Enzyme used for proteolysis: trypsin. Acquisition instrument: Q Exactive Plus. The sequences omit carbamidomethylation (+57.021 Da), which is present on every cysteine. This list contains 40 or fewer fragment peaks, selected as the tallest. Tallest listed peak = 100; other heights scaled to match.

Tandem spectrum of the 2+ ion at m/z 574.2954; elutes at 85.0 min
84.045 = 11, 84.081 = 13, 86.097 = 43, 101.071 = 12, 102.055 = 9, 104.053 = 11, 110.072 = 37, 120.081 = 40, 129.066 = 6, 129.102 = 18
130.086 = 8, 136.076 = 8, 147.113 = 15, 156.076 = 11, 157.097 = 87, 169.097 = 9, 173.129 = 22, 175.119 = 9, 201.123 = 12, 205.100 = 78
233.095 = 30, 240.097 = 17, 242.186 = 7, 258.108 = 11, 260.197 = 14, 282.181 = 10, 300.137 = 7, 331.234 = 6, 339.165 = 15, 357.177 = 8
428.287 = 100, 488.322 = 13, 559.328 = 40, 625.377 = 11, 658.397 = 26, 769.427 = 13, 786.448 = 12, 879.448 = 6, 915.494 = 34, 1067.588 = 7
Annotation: 147.113 = y1; 260.197 = y2; 331.234 = y3; 428.287 = y4; 559.328 = y5; 658.397 = y6; 786.448 = y7; 915.494 = y8; 233.095 = b2; 129.102 = y1-H2O; 130.086 = y1-NH3; 242.186 = y2-H2O; 769.427 = y7-NH3; 205.100 = a2; 169.097 = int. PA; 240.097 = int. EQ-H2O; 258.108 = int. EQ; 282.181 = int. PAL; 300.137 = int. MPA; 339.165 = int. EQV-H2O; 357.177 = int. EQV; 84.045 = imm. E-H2O; 84.081 = imm. K-NH3; 86.097 = imm. L/I; 101.071 = imm. Q; 102.055 = imm. E; 104.053 = imm. M
What it could be:
  TMEQVMPALK: 99%
Molecular formula: C49H86N12O15S2
Calculated mass: 1146.5777 Da
Error: -1.3 ppm
Explained intensity: 68%
Bond coverage: 8 of 9
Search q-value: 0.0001
Measured neutral mass: 1146.576 Da
Residues the ladder does not order: T1-M2